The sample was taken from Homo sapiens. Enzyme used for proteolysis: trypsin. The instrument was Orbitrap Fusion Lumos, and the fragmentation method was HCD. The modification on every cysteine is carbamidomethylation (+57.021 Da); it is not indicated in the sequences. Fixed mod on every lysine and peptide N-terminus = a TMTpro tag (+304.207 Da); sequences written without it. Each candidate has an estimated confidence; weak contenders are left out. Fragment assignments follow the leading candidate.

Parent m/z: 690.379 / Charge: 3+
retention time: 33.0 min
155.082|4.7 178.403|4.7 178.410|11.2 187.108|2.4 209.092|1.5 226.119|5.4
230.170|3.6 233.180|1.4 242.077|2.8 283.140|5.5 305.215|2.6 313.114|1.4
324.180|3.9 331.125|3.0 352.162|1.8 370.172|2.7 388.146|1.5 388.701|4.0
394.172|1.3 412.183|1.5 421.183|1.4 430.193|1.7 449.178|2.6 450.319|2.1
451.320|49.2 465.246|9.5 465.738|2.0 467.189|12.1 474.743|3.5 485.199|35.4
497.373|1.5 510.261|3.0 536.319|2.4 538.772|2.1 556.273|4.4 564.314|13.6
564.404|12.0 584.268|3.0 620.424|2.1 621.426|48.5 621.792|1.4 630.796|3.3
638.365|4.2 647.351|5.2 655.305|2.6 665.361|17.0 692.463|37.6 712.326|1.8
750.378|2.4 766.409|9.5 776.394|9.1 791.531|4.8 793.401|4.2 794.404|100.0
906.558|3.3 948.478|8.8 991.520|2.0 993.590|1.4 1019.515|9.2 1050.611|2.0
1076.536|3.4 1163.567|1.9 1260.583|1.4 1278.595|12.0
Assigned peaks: {"y1": 451.320, "y2": 564.404, "y3": 621.426, "y4": 692.463, "y5": 791.531, "y6": 906.558, "y7": 993.590, "y8": 1050.611, "y11^2": 638.365, "b1": 465.246, "b2": 564.314, "b3": 665.361, "b4": 794.404, "b6": 948.478, "b7": 1019.515, "b8": 1076.536, "b9": 1163.567, "b10": 1278.595, "b3-H2O": 647.351, "b4-H2O": 776.394, "b10-H2O": 1260.583, "a2": 536.319, "a4": 766.409, "a7": 991.520, "int. PG": 155.082, "int. PGA": 226.119, "int. PGAG": 283.140, "int. AGSD": 331.125, "int. PGAGS": 370.172, "int. PGAGSD": 485.199, "tag ion": 305.215}
Possible peptides:
* CVTEPGAGSDVAGIK (prob. 0.99)
Chemical formula: C76[13C]14H151N19[15N]4O29S; Bond coverage: 13 of 14; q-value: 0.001; Protein: Medium-chain specific acyl-CoA dehydrogenase, mitochondrial (ACADM, P11310); Neutral mass: 2068.115 Da; Stretches of unproven order: P5-G6